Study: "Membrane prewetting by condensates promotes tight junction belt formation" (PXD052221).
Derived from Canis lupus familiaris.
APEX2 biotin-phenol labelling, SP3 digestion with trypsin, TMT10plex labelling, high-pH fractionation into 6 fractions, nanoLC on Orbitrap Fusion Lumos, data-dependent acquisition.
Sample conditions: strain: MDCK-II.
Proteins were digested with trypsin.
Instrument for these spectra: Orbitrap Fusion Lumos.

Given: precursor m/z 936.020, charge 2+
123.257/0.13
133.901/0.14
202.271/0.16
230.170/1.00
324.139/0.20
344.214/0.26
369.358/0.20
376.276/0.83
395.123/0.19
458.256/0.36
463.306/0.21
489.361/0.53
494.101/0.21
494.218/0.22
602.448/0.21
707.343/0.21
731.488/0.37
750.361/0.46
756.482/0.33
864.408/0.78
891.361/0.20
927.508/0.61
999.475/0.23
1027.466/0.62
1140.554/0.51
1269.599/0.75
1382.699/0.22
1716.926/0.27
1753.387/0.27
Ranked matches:
* (tmt)-NNYENYIEIIK(tmt) | 99%
Elemental formula: C80[13C]8H137N17[15N]2O25
Calculated mass: 1870.0242 Da
Share of listed intensity explained: 71%
Cleavages seen: 9 of 10
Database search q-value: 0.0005
Matched peaks:
123.257/0.13 = ?
133.901/0.14 = ?
202.271/0.16 = ?
230.170/1.00 = cleaved tag
324.139/0.20 = ?
344.214/0.26 = b1
369.358/0.20 = ?
376.276/0.83 = y1
395.123/0.19 = ?
458.256/0.36 = b2
463.306/0.21 = ?
489.361/0.53 = y2
494.101/0.21 = ?
494.218/0.22 = ?
602.448/0.21 = y3
707.343/0.21 = ?
731.488/0.37 = y4
750.361/0.46 = b4
756.482/0.33 = ?
864.408/0.78 = b5
891.361/0.20 = ?
927.508/0.61 = p-NH3++
999.475/0.23 = a6
1027.466/0.62 = b6
1140.554/0.51 = b7
1269.599/0.75 = b8
1382.699/0.22 = ?
1716.926/0.27 = ?
1753.387/0.27 = ?